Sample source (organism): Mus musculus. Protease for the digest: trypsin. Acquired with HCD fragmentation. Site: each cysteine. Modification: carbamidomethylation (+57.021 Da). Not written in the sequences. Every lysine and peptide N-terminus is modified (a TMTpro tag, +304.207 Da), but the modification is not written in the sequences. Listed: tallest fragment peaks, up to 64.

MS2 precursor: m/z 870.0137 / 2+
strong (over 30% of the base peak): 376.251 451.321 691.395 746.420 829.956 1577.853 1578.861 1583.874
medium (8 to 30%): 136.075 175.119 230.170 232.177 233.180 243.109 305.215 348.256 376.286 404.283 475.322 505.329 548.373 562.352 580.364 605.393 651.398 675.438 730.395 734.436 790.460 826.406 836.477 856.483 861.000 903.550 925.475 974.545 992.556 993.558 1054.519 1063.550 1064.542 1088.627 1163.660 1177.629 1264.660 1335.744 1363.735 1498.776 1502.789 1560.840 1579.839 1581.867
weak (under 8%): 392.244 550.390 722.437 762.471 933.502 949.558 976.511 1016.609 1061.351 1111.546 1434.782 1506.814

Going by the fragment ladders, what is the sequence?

The 2+ precursor at m/z 870.0137 corresponds to a neutral mass of 1738.013 Da.

Start at 19.018 (water plus a proton) and follow the y series from the C-terminus:
y1 451.321: +432.303 = K(+304.21)
y2 580.364: +129.043 = E
y3 651.398: +71.034 = A
y4 722.437: +71.039 = A
y5 836.477: +114.040 = N
y6 949.558: +113.081 = L/I
y8 1163.660: +214.102 = a gap that may be D + V (this step gives no order)
y10 1335.744: +172.084 = a gap that may be A + T (this step gives no order)
Step from the final y ion to the whole peptide (MH+): 403.28 = V with the terminal +304.21

b series, read from the N-terminus, starting from a proton (1.007):
b1 404.283: +403.276 = V with the terminal +304.21
b2 505.329: +101.046 = T
b 691.395: +186.066 = a gap that may be W, or A + D, or E + G (this step gives no order)
b 790.460: +99.065 = V
b 903.550: +113.090 = L/I
b 1088.627: +185.077 = a gap that may be A + N, or G + Q (this step gives no order)
Taking water and the last b ion from MH+ leaves 632.38 = a stretch of undetermined residues

Joining the ladders at b 505.329 and y 1163.660: 71.04 = A
Joining the ladders at b 691.395 and y 1163.660: 115.03 = D

Match: VTADVINAAEK, calculated mass 1738.012 Da. Caveat: nothing in these steps tells L from I.

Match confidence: 99%
Peaks accounted for:
cleaved tag 305.215
a(1) 376.286
b(1) 404.283
y(1) 451.321
b(2) 505.329
a(3) 548.373
y(2)-H2O 562.352
y(2) 580.364
y(3) 651.398
b(4) 691.395
y(4) 722.437
a(5) 762.471
b(5) 790.460
y(5) 836.477
precursor-H2O++ 861.000
b(6) 903.550
y(6) 949.558
b(8) 1088.627
y(8) 1163.660
y(10) 1335.744